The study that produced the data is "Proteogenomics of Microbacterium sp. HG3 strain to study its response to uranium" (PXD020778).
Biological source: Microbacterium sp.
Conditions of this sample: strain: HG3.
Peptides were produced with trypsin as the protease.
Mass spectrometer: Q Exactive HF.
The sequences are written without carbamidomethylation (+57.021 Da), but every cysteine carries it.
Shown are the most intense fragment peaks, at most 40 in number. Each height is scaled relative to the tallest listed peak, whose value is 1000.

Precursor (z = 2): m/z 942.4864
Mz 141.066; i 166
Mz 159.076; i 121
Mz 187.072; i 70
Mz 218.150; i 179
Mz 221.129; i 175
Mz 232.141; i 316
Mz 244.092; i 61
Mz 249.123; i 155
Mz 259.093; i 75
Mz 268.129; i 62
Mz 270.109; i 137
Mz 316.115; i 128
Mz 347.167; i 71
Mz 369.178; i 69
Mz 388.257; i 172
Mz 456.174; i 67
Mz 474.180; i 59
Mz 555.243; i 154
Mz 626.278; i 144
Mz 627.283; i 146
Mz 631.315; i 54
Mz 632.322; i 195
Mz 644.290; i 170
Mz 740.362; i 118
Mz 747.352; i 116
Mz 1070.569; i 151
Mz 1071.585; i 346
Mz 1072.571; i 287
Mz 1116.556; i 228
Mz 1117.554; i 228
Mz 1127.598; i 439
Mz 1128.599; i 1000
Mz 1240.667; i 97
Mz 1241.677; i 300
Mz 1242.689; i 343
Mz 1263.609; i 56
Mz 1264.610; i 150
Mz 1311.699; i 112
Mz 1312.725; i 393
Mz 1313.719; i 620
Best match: GTEEGVAIGPLIDEDAVAK
Reliability: 99%
Monoisotopic mass: 1882.9524 Da; Share of listed intensity explained: 33%; Residues the ladder does not order: G1-T2, E3-G5, P10-I12, E14-D15, A16-V17, A18-K19
Ions assigned: 141.066 b2-H2O+ | 159.076 b2+ | 218.150 y2+ | 270.109 b3-H2O+ | 316.115 int(EEG) | 388.257 y4+ | 456.174 b5-H2O+ | 474.180 b5+ | 555.243 b6-H2O+ | 626.278 b7-H2O+ | 632.322 y6+ | 644.290 b7+ | 747.352 y7+ | 1070.569 y10+ | 1127.598 y11+ | 1240.667 y12+ | 1311.699 y13+